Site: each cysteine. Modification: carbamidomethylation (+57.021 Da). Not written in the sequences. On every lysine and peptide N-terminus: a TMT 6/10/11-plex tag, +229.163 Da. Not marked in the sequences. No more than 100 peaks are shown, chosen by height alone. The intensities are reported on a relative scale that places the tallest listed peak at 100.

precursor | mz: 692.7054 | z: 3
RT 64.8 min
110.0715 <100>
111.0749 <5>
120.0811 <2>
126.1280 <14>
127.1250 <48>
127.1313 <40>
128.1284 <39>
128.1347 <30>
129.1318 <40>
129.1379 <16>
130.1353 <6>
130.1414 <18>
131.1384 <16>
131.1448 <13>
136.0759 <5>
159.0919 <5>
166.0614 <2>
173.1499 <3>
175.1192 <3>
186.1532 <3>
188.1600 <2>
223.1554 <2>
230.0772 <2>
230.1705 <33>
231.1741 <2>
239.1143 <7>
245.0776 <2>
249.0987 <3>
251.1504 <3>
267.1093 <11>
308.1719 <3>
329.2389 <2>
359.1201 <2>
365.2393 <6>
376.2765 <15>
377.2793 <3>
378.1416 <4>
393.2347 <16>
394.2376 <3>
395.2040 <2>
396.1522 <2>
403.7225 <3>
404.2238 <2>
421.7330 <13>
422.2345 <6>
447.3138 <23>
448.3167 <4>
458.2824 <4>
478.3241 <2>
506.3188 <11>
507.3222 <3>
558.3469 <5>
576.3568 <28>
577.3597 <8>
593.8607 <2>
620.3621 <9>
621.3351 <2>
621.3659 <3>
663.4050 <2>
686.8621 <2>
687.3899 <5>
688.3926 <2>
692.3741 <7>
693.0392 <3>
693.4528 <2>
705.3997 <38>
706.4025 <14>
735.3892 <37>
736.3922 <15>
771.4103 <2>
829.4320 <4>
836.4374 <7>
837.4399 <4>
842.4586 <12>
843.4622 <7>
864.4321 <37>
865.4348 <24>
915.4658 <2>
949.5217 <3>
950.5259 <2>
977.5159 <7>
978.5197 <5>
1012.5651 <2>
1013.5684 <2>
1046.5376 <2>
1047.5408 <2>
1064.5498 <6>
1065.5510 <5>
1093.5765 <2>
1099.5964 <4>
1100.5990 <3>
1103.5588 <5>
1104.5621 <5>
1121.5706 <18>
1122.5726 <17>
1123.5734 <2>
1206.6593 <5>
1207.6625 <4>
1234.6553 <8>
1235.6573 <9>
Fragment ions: 376.2765 -> y1; 447.3138 -> y2; 576.3568 -> y3; 705.3997 -> y4; 842.4586 -> y5; 421.7330 -> y5++; 1012.5651 -> y7; 1099.5964 -> y8; 393.2347 -> b1; 506.3188 -> b2; 620.3621 -> b3; 735.3892 -> b4; 864.4321 -> b5; 977.5159 -> b6; 1064.5498 -> b7; 1121.5706 -> b8; 1234.6553 -> b9; 558.3469 -> y3-H2O; 687.3899 -> y4-H2O; 1046.5376 -> b7-H2O; 1103.5588 -> b8-H2O; 365.2393 -> a1; 478.3241 -> a2; 836.4374 -> a5; 949.5217 -> a6; 1093.5765 -> a8; 1206.6593 -> a9; 223.1554 -> internal LH-CO; 230.0772 -> internal ND; 239.1143 -> internal HE-CO; 245.0776 -> internal DE; 249.0987 -> internal HE-H2O; 251.1504 -> internal LH; 267.1093 -> internal HE; 308.1719 -> internal GLH; 359.1201 -> internal NDE; 378.1416 -> internal HEE-H2O; 395.2040 -> internal SGLH; 396.1522 -> internal HEE; 110.0715 -> imm(H); 136.0759 -> imm(Y); 230.1705 -> intact tag; 126.1280 -> tag reporter; 127.1250 -> tag reporter; 127.1313 -> tag reporter; 128.1284 -> tag reporter; 128.1347 -> tag reporter; 129.1318 -> tag reporter; 129.1379 -> tag reporter; 130.1353 -> tag reporter; 130.1414 -> tag reporter; 131.1384 -> tag reporter; 131.1448 -> tag reporter; 111.0749 -> imm(H) isotope; 231.1741 -> intact tag isotope; 377.2793 -> y1 isotope; 394.2376 -> b1 isotope; 422.2345 -> y5++ isotope; 448.3167 -> y2 isotope; 507.3222 -> b2 isotope; 577.3597 -> y3 isotope; 621.3659 -> b3 isotope; 688.3926 -> y4-H2O isotope; 706.4025 -> y4 isotope; 736.3922 -> b4 isotope; 837.4399 -> a5 isotope; 843.4622 -> y5 isotope; 865.4348 -> b5 isotope; 950.5259 -> a6 isotope; 978.5197 -> b6 isotope; 1013.5684 -> y7 isotope; 1047.5408 -> b7-H2O isotope; 1065.5510 -> b7 isotope; 1100.5990 -> y8 isotope; 1104.5621 -> b8-H2O isotope; 1122.5726 -> b8 isotope; 1123.5734 -> b8 2nd isotope; 1207.6625 -> a9 isotope; 1235.6573 -> b9 isotope
Call: YLNDEISGLHEEAK [very strong]
Modified residues: only the fixed ones
Chemical formula: C86[13C]8H148N20[15N]2O30
Mass error: +0.1 ppm
Matched intensity: 94%
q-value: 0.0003
Neutral mass: 2075.094 Da
Order taken from the database: none

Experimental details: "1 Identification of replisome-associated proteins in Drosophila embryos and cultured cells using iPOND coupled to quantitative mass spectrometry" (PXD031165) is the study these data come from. Sample source (organism): Drosophila melanogaster. Experimental condition: extract: iPOND streptavidin pull-down of EdU-labelled nascent chromatin; multiplexed conditions: EdU pulse and thymidine chase replicates. Protease: trypsin. The fragments were produced by HCD.